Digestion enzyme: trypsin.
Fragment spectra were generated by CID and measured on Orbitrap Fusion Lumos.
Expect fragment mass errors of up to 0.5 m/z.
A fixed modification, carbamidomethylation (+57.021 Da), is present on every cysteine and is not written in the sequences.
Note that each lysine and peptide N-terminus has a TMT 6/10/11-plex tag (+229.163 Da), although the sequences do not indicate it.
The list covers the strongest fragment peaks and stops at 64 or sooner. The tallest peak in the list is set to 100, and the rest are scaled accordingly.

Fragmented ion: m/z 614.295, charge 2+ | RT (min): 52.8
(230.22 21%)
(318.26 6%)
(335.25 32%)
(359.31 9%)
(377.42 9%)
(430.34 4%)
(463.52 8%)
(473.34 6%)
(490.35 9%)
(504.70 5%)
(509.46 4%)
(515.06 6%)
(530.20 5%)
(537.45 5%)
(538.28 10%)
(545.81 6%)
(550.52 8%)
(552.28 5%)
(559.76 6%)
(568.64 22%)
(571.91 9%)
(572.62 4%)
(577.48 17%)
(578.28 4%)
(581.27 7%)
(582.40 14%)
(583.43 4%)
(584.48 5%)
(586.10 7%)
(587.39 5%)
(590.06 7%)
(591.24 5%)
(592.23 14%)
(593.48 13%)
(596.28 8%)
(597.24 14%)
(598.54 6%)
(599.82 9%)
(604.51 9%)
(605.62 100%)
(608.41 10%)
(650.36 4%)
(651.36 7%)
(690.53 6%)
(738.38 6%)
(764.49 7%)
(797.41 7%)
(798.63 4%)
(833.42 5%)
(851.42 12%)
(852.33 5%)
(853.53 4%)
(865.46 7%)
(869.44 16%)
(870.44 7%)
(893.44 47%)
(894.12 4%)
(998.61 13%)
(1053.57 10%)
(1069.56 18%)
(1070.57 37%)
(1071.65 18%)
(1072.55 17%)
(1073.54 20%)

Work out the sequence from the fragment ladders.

Precursor at m/z 614.295 and 2+, hence neutral mass 1226.575 Da.

y ladder from the C-terminus, baseline water + proton = 19.018:
y2 335.25: +316.23 = a mass that would fit C(+57.02) + R
y 738.38: +403.13 = residues left unassigned
y 851.42: +113.04 = L/I
From the end of the y ladder to the whole peptide (MH+): 376.16 = F with the terminal +229.16

Here is the b series, read from the N-terminus and starting from a proton (1.007):
b1 377.42: +376.41 = F with the terminal +229.16
b2 490.35: +112.93 = L/I
b3 650.36: +160.01 = C(+57.02)
b4 764.49: +114.13 = N
b5 893.44: +128.95 = E
b6 1053.57: +160.13 = C(+57.02)
Mass difference, last b ion to MH+ minus H2O: 156.00 = R

With a calculated mass of 1226.574 Da, FICNECR is the matched peptide. Note that the steps do not separate L from I.

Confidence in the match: high
Fragment annotation:
335.25	y2+
738.38	y5+
851.42	y6+
377.42	b1+
490.35	b2+
650.36	b3+
764.49	b4+
893.44	b5+
1053.57	b6+
318.26	y2-NH3+
833.42	y6-H2O+
605.62	precursor-H2O++
852.33	y6+ M+1